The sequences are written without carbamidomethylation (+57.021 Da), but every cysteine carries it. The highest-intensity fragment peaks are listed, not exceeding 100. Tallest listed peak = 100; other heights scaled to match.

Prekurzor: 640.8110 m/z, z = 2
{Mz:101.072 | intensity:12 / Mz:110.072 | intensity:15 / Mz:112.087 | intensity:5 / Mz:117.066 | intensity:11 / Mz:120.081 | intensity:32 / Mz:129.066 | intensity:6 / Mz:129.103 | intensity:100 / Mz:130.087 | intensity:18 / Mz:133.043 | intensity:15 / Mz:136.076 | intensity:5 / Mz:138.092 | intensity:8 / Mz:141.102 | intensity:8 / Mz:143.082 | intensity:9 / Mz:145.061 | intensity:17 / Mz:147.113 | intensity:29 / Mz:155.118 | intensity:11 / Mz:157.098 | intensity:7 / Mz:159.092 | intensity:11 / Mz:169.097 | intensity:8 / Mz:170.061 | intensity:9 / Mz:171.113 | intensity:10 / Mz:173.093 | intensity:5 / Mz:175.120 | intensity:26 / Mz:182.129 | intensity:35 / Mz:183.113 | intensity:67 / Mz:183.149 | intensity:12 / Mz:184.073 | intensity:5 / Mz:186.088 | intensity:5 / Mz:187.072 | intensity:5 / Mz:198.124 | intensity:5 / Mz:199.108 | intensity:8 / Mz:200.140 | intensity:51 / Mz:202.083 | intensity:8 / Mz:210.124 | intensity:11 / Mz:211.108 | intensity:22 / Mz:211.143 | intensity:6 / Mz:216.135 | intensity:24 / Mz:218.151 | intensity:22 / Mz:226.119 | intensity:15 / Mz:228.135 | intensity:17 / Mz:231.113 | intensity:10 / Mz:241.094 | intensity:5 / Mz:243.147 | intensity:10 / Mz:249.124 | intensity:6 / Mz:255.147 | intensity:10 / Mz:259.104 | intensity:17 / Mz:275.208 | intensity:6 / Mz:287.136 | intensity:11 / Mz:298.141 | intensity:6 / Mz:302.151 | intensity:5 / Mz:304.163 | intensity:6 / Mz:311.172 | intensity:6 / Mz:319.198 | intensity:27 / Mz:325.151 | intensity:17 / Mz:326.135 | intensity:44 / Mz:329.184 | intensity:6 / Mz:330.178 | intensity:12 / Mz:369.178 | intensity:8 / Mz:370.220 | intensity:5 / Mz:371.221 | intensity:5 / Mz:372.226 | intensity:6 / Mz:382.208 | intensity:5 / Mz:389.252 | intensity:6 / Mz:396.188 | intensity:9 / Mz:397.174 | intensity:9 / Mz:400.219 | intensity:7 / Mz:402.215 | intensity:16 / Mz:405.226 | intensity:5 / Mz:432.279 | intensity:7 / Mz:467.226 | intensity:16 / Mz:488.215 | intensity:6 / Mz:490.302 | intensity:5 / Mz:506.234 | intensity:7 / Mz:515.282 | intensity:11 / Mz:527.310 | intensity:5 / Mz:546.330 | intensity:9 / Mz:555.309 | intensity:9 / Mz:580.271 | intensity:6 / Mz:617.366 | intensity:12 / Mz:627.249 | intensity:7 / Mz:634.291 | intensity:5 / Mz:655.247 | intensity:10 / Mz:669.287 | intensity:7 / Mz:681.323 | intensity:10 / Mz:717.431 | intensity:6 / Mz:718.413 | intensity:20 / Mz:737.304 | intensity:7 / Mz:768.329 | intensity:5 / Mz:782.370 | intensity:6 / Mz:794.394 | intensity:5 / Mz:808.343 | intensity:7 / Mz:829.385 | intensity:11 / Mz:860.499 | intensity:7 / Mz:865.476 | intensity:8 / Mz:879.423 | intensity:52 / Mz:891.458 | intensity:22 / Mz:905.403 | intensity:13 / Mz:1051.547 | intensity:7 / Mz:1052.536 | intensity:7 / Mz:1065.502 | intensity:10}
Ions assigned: 112.09 (immonium R-17), 136.08 (immonium Y), 159.09 (immonium W), 175.12 (y1), 198.12 (b2-18), 199.11 (b2-17), 216.14 (b2), 287.14 (y2-17), 304.16 (y2), 402.22 (b3), 467.23 (y3), 669.29 (y5), 782.37 (y6), 879.42 (y7), 1065.50 (y8)
Assignment: SKWPLSDYER
ID confidence: 90%
Could also be: none found
PTMs: none | Chemical formula: C58H85N15O18 | Calculated mass: 1279.6197 Da | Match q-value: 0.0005 | Protein match: Acetolactate synthase (NCU07982, V5INN6) | Measured neutral mass: 1279.607 Da | Order taken from the database: S1-K2, S6-D7

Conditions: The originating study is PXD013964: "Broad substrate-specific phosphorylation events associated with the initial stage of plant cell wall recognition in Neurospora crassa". Organism: Neurospora crassa. The sample: strain: FGSC 2489; genotype: wild type; medium: Vogel's salts, pre-grown on 2% sucrose; treatment: D-xylose; dose: 2 mM; time: 2 minute. The digest was prepared with trypsin. Measurements were performed with Q Exactive as the instrument.